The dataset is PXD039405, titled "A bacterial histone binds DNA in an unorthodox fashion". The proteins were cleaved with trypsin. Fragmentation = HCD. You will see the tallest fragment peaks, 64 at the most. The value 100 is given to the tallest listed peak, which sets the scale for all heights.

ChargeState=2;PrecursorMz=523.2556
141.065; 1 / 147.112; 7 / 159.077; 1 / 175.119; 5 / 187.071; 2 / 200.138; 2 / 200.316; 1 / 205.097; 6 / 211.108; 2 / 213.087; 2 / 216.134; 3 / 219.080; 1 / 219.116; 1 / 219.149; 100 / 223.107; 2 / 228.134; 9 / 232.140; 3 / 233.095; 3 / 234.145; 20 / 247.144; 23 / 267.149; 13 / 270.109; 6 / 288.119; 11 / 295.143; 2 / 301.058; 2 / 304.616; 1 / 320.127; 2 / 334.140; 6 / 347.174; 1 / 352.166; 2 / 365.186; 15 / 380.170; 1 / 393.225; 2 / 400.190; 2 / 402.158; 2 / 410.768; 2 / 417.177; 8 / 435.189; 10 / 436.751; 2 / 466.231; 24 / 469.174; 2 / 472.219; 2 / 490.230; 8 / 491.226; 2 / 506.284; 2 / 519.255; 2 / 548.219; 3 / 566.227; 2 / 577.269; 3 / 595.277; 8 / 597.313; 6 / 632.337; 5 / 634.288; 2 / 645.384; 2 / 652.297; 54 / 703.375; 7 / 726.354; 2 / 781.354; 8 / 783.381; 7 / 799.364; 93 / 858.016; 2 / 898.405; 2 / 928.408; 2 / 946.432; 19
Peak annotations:
- y1, 147.112
- y2, 234.145
- y3, 365.186
- y4, 466.231
- y5, 595.277
- y6, 652.297
- y7, 799.364
- y7++, 400.190
- y8, 946.432
- b2, 247.144
- y2-H2O, 216.134
- y3-H2O, 347.174
- y5-H2O, 577.269
- y6-H2O, 634.288
- y7-H2O, 781.354
- a2, 219.149
- internal GE-CO, 159.077
- internal GE, 187.071
- internal FG, 205.097
- internal MS, 219.080
- internal TM, 233.095
- internal FF-CO, 267.149
- internal GET-H2O, 270.109
- internal GET, 288.119
- internal FF, 295.143
- internal TMS, 320.127
- internal FGE, 334.140
- internal FFG, 352.166
- internal FGET, 435.189
Candidates:
1. VFFGETMSK (confidence 0.99)
Molecular formula: C48H72N10O14S
Error: +1.6 ppm
Explained intensity: 80%
Bond coverage: 8 of 8
Source protein: ABC transporter substrate-binding protein (B9G79_08215, A0A1Z3N7X4)
Residues: 436-444
Precursor neutral mass: 1044.497 Da
Stretches of unproven order: none